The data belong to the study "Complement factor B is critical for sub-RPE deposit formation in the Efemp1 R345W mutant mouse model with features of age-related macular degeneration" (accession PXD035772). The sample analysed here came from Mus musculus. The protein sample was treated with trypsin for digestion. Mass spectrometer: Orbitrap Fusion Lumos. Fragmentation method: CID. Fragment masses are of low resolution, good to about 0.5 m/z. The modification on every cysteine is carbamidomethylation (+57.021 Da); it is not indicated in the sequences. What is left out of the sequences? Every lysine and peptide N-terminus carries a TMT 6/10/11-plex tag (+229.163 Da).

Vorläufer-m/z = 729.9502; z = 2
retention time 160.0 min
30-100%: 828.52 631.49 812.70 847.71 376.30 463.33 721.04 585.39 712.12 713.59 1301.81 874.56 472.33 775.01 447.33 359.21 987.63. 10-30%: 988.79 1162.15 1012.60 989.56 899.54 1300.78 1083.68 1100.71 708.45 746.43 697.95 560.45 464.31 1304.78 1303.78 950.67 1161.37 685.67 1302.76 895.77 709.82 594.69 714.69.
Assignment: ELLQDALAK (confident, 99%)
Mass error: -0.1 ppm | Matched intensity: 52% | Bond coverage: 8 of 8 | Source protein: Aldehyde dehydrogenase family 3 member B2 (Aldh3b2, E9Q3E1) | Protein positions: 55-63 | Neutral mass: 1457.886 Da | Order not fixed by the main ion series: none
What each peak is:
y1: 376.30
y2: 447.33
y3: 560.45
y4: 631.49
y5: 746.43
y6: 874.56
y7: 987.63
y8: 1100.71
b1: 359.21
b2: 472.33
b3: 585.39
b4: 713.59
b5: 828.52
b6: 899.54
b7: 1012.60
b8: 1083.68
precursor-18^2: 721.04
b4 13C: 714.69